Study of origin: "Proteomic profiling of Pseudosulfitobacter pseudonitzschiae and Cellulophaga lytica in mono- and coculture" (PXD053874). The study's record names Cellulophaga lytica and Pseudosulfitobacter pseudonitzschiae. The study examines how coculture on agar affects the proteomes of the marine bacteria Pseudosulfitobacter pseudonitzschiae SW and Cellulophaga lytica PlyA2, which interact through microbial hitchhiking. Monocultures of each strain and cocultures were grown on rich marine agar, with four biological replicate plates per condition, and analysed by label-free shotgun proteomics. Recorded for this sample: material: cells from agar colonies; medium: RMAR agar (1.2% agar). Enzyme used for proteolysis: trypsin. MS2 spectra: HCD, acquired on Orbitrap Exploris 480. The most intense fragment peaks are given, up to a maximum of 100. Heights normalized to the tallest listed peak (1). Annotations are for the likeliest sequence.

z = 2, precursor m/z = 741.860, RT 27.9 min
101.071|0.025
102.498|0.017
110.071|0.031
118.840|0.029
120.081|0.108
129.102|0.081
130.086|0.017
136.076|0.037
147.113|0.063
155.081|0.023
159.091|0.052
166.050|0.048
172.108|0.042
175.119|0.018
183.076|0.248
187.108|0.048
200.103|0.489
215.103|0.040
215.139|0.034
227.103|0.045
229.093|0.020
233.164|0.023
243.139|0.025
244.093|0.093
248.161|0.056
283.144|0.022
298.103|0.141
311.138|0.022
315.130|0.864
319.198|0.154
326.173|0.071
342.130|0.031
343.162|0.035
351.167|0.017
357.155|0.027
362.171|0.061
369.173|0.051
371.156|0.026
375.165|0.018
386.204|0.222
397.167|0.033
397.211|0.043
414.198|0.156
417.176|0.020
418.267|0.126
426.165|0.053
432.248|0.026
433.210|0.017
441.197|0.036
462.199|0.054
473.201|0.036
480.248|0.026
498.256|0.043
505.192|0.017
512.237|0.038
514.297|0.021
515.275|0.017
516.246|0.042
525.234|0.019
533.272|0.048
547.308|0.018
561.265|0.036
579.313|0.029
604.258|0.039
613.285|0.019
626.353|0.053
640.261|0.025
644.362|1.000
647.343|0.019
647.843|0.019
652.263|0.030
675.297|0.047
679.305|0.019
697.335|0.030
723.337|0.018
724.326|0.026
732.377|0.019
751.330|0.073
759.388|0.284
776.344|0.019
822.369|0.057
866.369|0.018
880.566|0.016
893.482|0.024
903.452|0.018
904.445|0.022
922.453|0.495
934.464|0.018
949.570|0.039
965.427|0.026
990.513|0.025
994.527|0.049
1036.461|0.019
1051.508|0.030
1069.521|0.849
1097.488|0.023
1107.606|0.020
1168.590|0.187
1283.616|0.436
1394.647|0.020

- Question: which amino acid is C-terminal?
  Lysine, written K.

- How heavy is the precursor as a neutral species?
  The neutral mass is 1481.705 Da, from (m/z − 1.00728) × 2.

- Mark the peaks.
  101.071	Q immonium
120.081	F immonium
129.102	y1-H2O
130.086	y1-NH3
136.076	Y immonium
147.113	y1
172.108	a2
183.076	b2-NH3
187.108	int(DV-CO)
200.103	b2
215.103	int(DV)
227.103	int(PE)
244.093	int(QD)
248.161	y2
283.144	int(FY-CO)
298.103	b3-NH3
311.138	int(FY)
315.130	b3
319.198	y3
326.173	int(PEV)
342.130	int(DPE)
343.162	int(QDV)
362.171	int(DVF)
386.204	a4
397.211	int(PEVA)
414.198	b4
418.267	y4
426.165	int(FYD)
441.197	int(DPEV)
498.256	int(PEVAT)
505.192	int(YDPE)
525.234	int(DVFY)
533.272	a5
547.308	y5
561.265	b5
626.353	y6-H2O
644.362	y6
697.335	y12-H2O(2+)
724.326	b6
759.388	y7
904.445	y8-H2O
922.453	y8
1051.508	y9-H2O
1069.521	y9
1168.590	y10
1283.616	y11
1394.647	y12-NH3

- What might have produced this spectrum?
  AQDVFYDPEVATK, probability 99%

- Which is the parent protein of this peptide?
  Alpha/beta hydrolase fold protein (Celly_2013, F0RDS4, Cellulophaga lytica), residues 141 to 153.

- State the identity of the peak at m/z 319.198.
  m/z 319.198 is identified as y3, representing the last 3 residues (ATK), charge 1+.

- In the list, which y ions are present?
  y1, y2, y3, y4, y5, y6, y7, y8, y9, y10 and y11.